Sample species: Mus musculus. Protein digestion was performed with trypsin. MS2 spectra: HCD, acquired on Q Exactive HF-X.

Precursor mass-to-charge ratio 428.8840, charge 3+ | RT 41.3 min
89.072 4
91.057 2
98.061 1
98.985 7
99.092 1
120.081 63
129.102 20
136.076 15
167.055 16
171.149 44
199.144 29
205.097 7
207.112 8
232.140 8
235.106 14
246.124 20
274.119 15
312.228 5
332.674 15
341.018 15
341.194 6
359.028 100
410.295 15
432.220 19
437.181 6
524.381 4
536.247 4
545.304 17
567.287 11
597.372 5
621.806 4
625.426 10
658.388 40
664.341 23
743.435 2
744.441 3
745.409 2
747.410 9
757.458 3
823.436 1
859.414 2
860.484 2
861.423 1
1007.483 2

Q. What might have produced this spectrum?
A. SWYAIPPEHGK
Confidence: 0.99

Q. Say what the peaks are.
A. 129.102 is y1-H2O; 136.076 is Imm-Y; 246.124 is a2; 274.119 is b2; 332.674 is y6^2; 341.194 is y3; 437.181 is b3; 567.287 is y5; 664.341 is y6
Apparently also in the isolation window: VVLLAEGR (2+), giving 199.144 is b2; 232.140 is y2; 312.228 is b3; 432.220 is y4; 545.304 is y5; 658.388 is y6; 757.458 is y7